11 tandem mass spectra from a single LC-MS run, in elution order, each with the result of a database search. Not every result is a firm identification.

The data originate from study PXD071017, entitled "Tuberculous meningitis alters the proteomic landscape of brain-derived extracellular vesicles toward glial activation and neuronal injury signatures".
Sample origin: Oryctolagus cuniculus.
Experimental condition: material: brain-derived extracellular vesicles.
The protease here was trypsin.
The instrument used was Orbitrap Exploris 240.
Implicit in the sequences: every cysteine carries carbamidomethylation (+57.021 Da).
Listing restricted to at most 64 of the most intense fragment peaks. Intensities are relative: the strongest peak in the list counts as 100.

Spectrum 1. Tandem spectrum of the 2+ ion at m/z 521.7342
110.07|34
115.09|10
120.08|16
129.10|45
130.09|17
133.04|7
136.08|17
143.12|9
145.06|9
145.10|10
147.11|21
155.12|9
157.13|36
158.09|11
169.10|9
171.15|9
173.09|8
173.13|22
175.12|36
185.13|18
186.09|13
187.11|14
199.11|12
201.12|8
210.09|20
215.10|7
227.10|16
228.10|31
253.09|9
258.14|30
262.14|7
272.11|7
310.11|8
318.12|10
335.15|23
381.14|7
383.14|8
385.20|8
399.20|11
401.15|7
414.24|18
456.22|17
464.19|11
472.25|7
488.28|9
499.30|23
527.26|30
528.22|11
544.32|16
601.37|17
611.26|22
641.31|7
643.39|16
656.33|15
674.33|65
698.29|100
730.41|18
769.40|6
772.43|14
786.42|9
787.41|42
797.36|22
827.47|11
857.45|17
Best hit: GSTVSFECR (very high, 99%)
Molecular formula: C42H67N13O16S; Calculated mass: 1041.4549 Da; Explained intensity: 26%; Bond coverage: 7 of 8; Precursor neutral mass: 1041.454 Da
Annotation:
120.08 → immonium F
133.04 → immonium C(cam)
145.06 → b2
158.09 → y1-17
175.12 → y1
228.10 → b3-18
318.12 → y2-17
335.15 → y2
464.19 → y3
611.26 → y4
698.29 → y5
797.36 → y6

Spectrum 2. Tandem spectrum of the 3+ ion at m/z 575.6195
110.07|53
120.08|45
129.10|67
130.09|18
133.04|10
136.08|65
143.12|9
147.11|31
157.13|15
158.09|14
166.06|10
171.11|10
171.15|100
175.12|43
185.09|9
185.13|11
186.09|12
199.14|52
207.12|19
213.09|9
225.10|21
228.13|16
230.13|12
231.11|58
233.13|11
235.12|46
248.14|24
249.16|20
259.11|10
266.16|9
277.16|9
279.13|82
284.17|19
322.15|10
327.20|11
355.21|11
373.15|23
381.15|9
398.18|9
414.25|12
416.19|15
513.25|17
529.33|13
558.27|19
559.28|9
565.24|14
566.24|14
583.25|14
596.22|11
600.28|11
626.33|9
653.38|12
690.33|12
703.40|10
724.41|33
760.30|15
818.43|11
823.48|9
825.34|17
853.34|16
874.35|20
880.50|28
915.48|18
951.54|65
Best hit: SHSSPSLNPDSSPITAK (high, 90%)
Molecular formula: C72H117N21O28; Calculated mass: 1723.8377 Da; Explained intensity: 19%; Bond coverage: 7 of 16; Precursor neutral mass: 1723.837 Da
Annotation:
110.07 → immonium H
129.10 → y1-18
130.09 → y1-17
147.11 → y1
225.10 → b2
381.15 → b4-18
529.33 → y5
565.24 → b6-18
583.25 → b6
703.40 → y7
818.43 → y8
915.48 → y9
Looks chimeric with: VVAGVANALAHK [z=2] - b2 199.14, y2 284.17, b4 327.20, y6 653.38, y7 724.41, y8 823.48, y9 880.50, y10 951.54

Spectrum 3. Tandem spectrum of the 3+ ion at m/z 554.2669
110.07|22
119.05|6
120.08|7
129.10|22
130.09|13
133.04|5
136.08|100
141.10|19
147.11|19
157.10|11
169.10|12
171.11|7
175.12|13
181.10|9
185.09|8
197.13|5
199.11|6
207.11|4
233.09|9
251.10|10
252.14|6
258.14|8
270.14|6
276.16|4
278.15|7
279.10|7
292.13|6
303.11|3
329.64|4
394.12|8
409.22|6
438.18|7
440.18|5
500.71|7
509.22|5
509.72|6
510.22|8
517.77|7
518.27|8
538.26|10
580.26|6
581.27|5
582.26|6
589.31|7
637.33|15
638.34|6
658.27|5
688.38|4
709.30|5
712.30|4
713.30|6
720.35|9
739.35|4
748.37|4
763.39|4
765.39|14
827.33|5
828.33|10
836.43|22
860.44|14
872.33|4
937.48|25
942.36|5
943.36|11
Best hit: SPASSFSHPTLSGEEK (high, 90%)
Molecular formula: C71H109N19O27; Calculated mass: 1659.7740 Da; Explained intensity: 21%; Bond coverage: 5 of 15; Precursor neutral mass: 1659.779 Da
Annotation:
110.07 → immonium H
120.08 → immonium F
129.10 → y1-18
130.09 → y1-17
147.11 → y1
157.10 → a2
185.09 → b2
258.14 → y2-18
276.16 → y2
763.39 → y7
860.44 → y8
Looks chimeric with: APTAQVESFR [z=2] - b2 169.10, y1 175.12, b3 270.14, y3 409.22, y4 538.26, y5 637.33, y6 765.39, y7 836.43, y8 937.48

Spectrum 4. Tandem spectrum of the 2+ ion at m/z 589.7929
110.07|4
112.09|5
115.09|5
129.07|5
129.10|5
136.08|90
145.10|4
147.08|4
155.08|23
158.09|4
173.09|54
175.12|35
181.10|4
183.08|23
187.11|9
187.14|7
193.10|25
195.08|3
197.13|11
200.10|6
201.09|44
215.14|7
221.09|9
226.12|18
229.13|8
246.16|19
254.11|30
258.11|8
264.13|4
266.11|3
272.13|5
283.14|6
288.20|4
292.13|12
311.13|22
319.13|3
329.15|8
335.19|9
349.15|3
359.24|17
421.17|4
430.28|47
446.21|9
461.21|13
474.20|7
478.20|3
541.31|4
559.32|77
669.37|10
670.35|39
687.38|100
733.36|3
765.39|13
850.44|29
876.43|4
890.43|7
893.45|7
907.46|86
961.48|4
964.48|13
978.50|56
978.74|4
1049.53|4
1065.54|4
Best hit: EAAGYQEALAR (very high, 99%)
Molecular formula: C50H79N15O18; Calculated mass: 1177.5728 Da; Explained intensity: 83%; Bond coverage: 10 of 10; Precursor neutral mass: 1177.571 Da
Annotation:
112.09 → immonium R-17
129.07 → int AG
136.08 → immonium Y
158.09 → y1-17
173.09 → a2
175.12 → y1
183.08 → b2-18
193.10 → int GY-28
200.10 → int AAG
201.09 → b2
221.09 → int GY
229.13 → y2-17
246.16 → y2
254.11 → b3-18
258.11 → int QE
264.13 → int YQ-28
272.13 → b3
292.13 → int YQ
311.13 → b4-18
329.15 → b4
335.19 → y6-18(2+)
349.15 → int GYQ
359.24 → y3
421.17 → int YQE
430.28 → y4
474.20 → b5-18
478.20 → int GYQE
541.31 → y5-18
559.32 → y5
669.37 → y6-18
670.35 → y6-17
687.38 → y6
850.44 → y7
890.43 → y8-17
907.46 → y8
961.48 → y9-17
978.50 → y9
1049.53 → y10

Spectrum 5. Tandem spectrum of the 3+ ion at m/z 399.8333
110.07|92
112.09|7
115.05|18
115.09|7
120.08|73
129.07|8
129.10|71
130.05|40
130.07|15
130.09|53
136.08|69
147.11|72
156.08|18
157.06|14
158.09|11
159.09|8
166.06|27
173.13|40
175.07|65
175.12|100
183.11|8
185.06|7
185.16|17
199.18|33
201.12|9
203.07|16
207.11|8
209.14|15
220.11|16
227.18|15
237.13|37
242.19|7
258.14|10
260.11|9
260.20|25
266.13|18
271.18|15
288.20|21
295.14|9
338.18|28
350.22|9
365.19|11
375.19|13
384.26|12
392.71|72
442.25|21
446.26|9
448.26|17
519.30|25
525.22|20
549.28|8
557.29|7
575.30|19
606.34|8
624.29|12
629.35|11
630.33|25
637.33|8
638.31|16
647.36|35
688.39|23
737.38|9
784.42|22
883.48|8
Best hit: NFHCWDYR (moderate, 80%)
Precursor neutral mass: 1196.478 Da
Annotation:
110.07 → immonium H
112.09 → immonium R-17
120.08 → immonium F
136.08 → immonium Y
158.09 → y1-17
159.09 → immonium W
175.12 → y1
338.18 → y2

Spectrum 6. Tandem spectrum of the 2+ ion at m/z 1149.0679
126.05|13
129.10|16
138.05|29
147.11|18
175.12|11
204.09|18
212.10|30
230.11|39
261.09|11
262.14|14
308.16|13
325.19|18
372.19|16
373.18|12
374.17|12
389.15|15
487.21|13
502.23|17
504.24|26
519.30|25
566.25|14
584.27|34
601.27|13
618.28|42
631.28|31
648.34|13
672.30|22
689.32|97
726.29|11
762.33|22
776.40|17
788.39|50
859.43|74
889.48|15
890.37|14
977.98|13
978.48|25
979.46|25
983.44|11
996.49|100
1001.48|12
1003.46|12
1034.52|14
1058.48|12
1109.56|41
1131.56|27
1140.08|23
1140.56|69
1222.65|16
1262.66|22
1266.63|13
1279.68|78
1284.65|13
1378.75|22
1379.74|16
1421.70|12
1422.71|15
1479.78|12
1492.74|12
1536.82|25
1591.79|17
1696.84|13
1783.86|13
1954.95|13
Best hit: QTIGNSCGTVGLIHAVANNQDK (very high, 99%)
Molecular formula: C94H157N31O34S; Calculated mass: 2296.1230 Da; Explained intensity: 73%; Bond coverage: 18 of 21; Precursor neutral mass: 2296.121 Da
Annotation:
129.10 → y1-18
147.11 → y1
212.10 → b2-18
230.11 → b2
262.14 → y2
325.19 → b3-18
372.19 → y3-18
373.18 → y3-17
487.21 → y4-17
504.24 → y4
584.27 → b6-17
618.28 → y5
672.30 → y6-17
689.32 → y6
788.39 → y7
859.43 → y8
977.98 → y19(2+)
978.48 → y9-18
979.46 → y9-17
996.49 → y9
1034.52 → y20(2+)
1109.56 → y10
1140.08 → prec-18(2+)
1140.56 → prec-17(2+)
1222.65 → y11
1262.66 → y12-17
1279.68 → y12
1284.65 → b13-17
1378.75 → y13
1421.70 → b14-17
1422.71 → b14-17 isotope
1479.78 → y14
1492.74 → b15-17
1536.82 → y15
1591.79 → b16-17
1696.84 → y16
1783.86 → y17
1954.95 → y19

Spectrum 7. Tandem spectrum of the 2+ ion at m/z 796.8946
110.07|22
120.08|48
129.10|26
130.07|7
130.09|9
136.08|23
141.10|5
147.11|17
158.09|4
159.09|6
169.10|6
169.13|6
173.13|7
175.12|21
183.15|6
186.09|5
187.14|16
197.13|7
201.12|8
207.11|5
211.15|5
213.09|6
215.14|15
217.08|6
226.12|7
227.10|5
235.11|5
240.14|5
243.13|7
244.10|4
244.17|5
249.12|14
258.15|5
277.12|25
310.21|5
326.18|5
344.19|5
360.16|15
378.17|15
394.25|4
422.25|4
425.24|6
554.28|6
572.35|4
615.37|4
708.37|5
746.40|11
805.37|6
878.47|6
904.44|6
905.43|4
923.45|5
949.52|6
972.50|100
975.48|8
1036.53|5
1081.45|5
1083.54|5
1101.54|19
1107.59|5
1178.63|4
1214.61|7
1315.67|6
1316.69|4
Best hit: FETLEPEMNALAAR at M+1 (high, 90%)
Molecular formula: C69H110N18O23S; Calculated mass: 1590.7712 Da; Explained intensity: 51%; Bond coverage: 6 of 13; Precursor neutral mass: 1591.775 Da (M+1 peak)
Annotation:
120.08 → immonium F
158.09 → y1-17
175.12 → y1
187.14 → int TL-28
197.13 → int TL-18
215.14 → int TL
227.10 → int EP
243.13 → int LE
249.12 → a2
277.12 → b2
360.16 → b3-18
378.17 → b3
746.40 → y7
972.50 → y9
1101.54 → y10
1214.61 → y11
1315.67 → y12

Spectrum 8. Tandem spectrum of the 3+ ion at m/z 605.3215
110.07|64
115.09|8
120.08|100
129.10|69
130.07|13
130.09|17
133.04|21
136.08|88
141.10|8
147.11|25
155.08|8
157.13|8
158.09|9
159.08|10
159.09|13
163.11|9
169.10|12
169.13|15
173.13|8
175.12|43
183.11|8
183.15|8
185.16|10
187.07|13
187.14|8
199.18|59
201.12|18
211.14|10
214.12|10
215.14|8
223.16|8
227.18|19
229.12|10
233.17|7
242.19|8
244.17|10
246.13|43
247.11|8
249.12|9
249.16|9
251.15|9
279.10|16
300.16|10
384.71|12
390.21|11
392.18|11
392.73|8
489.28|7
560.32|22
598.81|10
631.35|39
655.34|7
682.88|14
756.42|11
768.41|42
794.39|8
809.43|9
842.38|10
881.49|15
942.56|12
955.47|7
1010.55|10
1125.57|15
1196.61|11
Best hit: LLYDLADELHAAVGASR (very high, 99%)
Molecular formula: C80H128N22O26; Calculated mass: 1812.9370 Da; Explained intensity: 48%; Bond coverage: 12 of 16; Precursor neutral mass: 1812.943 Da
Annotation:
110.07 → immonium H
136.08 → immonium Y
158.09 → y1-17
159.08 → int AS
175.12 → y1
187.07 → int AD
199.18 → a2
223.16 → int LH-28
227.18 → b2
251.15 → int LH
279.10 → int YD
300.16 → int DLA
384.71 → y8(2+)
390.21 → y4
489.28 → y5
560.32 → y6
598.81 → y12(2+)
631.35 → y7
655.34 → y13(2+)
768.41 → y8
794.39 → y15(2+)
881.49 → y9
1010.55 → y10
1125.57 → y11
1196.61 → y12

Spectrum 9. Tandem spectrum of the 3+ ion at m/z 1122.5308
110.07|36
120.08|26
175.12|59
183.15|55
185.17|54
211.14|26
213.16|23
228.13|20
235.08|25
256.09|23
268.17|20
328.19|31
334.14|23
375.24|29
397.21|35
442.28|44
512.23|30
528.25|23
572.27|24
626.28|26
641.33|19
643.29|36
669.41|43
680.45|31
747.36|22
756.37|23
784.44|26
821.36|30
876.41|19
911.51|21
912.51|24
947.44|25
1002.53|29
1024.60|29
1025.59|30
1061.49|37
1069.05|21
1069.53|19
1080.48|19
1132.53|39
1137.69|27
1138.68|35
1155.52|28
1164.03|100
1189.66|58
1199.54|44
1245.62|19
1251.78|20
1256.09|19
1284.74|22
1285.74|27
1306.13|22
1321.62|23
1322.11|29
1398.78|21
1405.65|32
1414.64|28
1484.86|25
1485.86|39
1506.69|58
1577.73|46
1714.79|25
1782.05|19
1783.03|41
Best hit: LVDPLGEMLAPAWEEHATCLANAEEQDVTR (very high, 99%)
Molecular formula: C144H225N39O50S2; Calculated mass: 3364.5704 Da; Explained intensity: 49%; Bond coverage: 19 of 29; Precursor neutral mass: 3364.571 Da
Annotation:
110.07 → immonium H
175.12 → y1
183.15 → int PL-28
185.17 → a2
211.14 → int PL
213.16 → b2
268.17 → int PLG
328.19 → b3
375.24 → y3
397.21 → int PLGE
528.25 → int PLGEM
641.33 → int PLGEML
747.36 → y6
876.41 → y7
947.44 → y8
1061.49 → y9
1132.53 → y10
1155.52 → y20-17(2+)
1164.03 → y20(2+)
1199.54 → y21(2+)
1245.62 → y11
1256.09 → y22(2+)
1321.62 → y23(2+)
1405.65 → y12
1414.64 → y25(2+)
1506.69 → y13
1577.73 → y14
1714.79 → y15

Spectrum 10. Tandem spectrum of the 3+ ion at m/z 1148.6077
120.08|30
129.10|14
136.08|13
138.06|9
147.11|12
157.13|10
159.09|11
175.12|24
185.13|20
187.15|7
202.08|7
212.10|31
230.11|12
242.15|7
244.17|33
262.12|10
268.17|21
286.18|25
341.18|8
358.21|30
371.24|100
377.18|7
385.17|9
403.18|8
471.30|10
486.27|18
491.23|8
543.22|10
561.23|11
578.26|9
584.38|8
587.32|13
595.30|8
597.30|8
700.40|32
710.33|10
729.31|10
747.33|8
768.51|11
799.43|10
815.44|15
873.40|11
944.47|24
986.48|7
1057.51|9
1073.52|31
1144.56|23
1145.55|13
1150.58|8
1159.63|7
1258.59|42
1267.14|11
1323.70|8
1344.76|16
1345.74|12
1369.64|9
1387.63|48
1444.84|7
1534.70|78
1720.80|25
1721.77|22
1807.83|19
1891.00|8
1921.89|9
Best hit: LATLGGSQALGLDNEIGNFEVGKEFDALLINPK (high, 90%)
Molecular formula: C154H247N39O50; Calculated mass: 3442.7984 Da; Explained intensity: 25%; Bond coverage: 11 of 32; Precursor neutral mass: 3442.801 Da
Annotation:
120.08 → immonium F
129.10 → y1-18
147.11 → y1
157.13 → a2
185.13 → b2
202.08 → int GGS
242.15 → int ALG
244.17 → y2
268.17 → b3-18
286.18 → b3
341.18 → y3-17
358.21 → y3
471.30 → y4
584.38 → y5
799.43 → b9
1159.63 → y10
1344.76 → y12
1891.00 → y17
Looks chimeric with: ASAFNSWFENAEEDLTDPVR [z=2] - y1 175.12, b3 230.11, y3 371.24, b4 377.18, y4 486.27, b5 491.23, b6 578.26, y5 587.32, y6 700.40, y8 944.47, y9 1073.52, y11 1258.59, y12 1387.63, y13 1534.70, y14 1720.80

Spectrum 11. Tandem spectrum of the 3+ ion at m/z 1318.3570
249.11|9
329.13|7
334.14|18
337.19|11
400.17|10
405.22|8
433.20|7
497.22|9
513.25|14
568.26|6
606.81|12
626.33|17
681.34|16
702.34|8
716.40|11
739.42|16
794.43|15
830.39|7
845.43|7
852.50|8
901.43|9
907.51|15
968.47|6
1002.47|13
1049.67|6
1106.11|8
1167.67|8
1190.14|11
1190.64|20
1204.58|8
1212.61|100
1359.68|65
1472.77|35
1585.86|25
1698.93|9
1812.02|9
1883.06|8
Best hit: FADVLGLEEETLGTVPAPACALLLLFPLTAQHENFR (high, 90%)
Molecular formula: C181H282N44O53S; Calculated mass: 3952.0445 Da; Explained intensity: 81%; Bond coverage: 17 of 35; Precursor neutral mass: 3952.049 Da
Annotation:
329.13 → int PAC
334.14 → b3
337.19 → int PAPA
400.17 → int APAC
405.22 → a4
433.20 → b4
497.22 → int PAPAC
513.25 → int PACAL
568.26 → int PAPACA
606.81 → y10(2+)
626.33 → int PACALL
702.34 → y5
716.40 → b7
830.39 → y6
845.43 → b8
901.43 → y7
1002.47 → y8
1190.14 → y21(2+)
1190.64 → y21(2+) isotope
1204.58 → b11
1212.61 → y10
1359.68 → y11
1472.77 → y12
1585.86 → y13
1698.93 → y14
1812.02 → y15
1883.06 → y16